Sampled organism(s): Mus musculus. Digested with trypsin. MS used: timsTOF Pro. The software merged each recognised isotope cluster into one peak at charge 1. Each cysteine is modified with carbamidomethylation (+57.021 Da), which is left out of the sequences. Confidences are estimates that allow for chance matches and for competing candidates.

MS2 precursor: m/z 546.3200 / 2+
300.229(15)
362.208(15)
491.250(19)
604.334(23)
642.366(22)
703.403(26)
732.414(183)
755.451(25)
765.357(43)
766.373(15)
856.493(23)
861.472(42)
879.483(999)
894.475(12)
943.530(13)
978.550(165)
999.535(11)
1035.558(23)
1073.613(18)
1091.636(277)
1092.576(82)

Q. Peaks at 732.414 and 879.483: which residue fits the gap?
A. The peaks are 147.069 apart, matching phenylalanine (F) with residue mass 147.068.

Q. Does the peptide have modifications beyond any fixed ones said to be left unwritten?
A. Yes, specifically hydroxyisobutyrylation on K4.

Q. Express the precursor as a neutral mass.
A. 1090.625 Da; that is (m/z − 1.00728) times 2.

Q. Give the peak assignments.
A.
y5	732.414
y6 +F	879.483
y7 +V	978.550
b5	703.403
y6-H2O	861.472
p	1091.636
internal FK(+86.04)	362.208
internal FK(+86.04)E	491.250
internal FK(+86.04)EI	604.334

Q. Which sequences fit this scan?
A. LVFK(+86.04)EIEK (85%) or none of these (15%)

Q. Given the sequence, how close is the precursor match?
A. Computed m/z 546.3210, giving -1.8 ppm error.

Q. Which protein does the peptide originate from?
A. Sterol carrier protein 2 (Scp2, P32020), residues 435 to 442.